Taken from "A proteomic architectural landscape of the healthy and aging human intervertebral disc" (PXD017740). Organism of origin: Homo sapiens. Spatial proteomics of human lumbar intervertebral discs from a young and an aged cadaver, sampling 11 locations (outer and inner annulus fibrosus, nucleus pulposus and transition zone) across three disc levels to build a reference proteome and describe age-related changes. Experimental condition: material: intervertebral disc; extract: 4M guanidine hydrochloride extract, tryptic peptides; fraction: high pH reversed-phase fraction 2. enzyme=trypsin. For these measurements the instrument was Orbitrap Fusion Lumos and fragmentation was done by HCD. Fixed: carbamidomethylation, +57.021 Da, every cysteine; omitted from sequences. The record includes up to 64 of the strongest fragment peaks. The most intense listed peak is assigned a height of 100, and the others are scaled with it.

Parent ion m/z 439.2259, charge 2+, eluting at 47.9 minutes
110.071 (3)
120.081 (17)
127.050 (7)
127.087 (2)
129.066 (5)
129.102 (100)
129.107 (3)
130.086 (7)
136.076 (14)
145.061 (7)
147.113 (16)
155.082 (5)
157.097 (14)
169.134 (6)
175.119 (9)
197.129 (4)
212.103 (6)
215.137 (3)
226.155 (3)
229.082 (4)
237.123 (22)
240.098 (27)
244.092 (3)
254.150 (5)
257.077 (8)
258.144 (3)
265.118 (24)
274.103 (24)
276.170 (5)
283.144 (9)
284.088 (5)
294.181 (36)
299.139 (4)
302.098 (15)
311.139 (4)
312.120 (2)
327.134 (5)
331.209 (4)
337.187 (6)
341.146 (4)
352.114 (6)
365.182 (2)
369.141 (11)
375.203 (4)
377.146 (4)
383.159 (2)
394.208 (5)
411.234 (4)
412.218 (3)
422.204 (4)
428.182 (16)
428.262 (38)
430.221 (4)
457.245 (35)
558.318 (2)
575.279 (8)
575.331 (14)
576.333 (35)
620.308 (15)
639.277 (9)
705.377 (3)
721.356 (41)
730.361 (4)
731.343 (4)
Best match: GVTYYFK (0.98)
Molecular formula: C44H60N8O11
Monoisotopic mass: 876.4382 Da
Precursor mass error: -1.0 ppm
Intensity explained: 55%
Bonds covered: 5 of 6
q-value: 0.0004
Source protein: Fibronectin (FN1, P02751)
Position in protein: 970-976
Assigned peaks: y_1 at 147.11, y_2 at 294.18, y_3 at 457.25, y_4 at 620.31, y_5 at 721.36, b_2 at 157.10, b_3 at 258.14, b_6 at 731.34, y_1-NH3 at 130.09, y_2-H2O at 276.17, a_2 at 129.10, p-H2O(2+) at 430.22, TY-CO internal at 237.12, TY internal at 265.12, YF-CO internal at 283.14, YY-CO internal at 299.14, YF internal at 311.14, YY internal at 327.13, TYY internal at 428.18, imm F at 120.08, imm Y at 136.08